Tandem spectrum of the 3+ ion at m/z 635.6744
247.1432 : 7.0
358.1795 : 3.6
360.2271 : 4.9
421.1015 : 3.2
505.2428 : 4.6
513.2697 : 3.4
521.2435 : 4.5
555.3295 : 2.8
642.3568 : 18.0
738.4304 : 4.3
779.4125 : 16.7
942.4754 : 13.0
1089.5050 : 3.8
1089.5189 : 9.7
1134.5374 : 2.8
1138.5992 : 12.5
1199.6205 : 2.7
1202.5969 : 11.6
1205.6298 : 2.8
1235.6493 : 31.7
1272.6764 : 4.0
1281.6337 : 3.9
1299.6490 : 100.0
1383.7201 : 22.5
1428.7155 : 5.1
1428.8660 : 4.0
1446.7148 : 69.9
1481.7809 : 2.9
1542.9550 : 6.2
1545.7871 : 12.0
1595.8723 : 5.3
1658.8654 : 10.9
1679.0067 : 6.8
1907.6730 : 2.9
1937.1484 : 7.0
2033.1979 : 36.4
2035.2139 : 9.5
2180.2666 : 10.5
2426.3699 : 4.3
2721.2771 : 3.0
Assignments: b2 (247.1432), int. PLM(ox) (358.1795), b3 (360.2271), int. FPLM(ox) (505.2428), int. PLM(ox)Y (521.2435), y5 (555.3295), y6 (642.3568), y7 (779.4125), y8 (942.4754), y9 (1089.5189), y10-CH4SO (1138.5992), y10 (1202.5969), y11-CH4SO (1235.6493), y11-H2O (1281.6337), y11 (1299.6490), y12-H2O (1428.7155), y12 (1446.7148), y13-CH4SO (1481.7809), y13 (1545.7871), y14 (1658.8654)
Rank 1: FVLVFPLM(ox)YHSLN(-nh3)GIR - likely
Neutral mass: 1904.001 Da

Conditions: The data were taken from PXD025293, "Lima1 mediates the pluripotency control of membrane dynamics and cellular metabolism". Derived from Mus musculus. Proximity-biotinylated lysates (1 mg) digested with LysC/trypsin; biotinylated peptides enriched with anti-biotin antibody beads; C18 Stage tips; nanoElute C18 90 min gradient; timsTOF Pro positive mode PASEF. Conditions of this sample: treatment: proximity-dependent biotinylation of Lima1 interactors; extract: anti-biotin antibody enrichment of biotinylated peptides. The peptides result from digestion with trypsin. For these measurements the instrument was timsTOF Pro. The software merged each recognised isotope cluster into one peak at charge 1.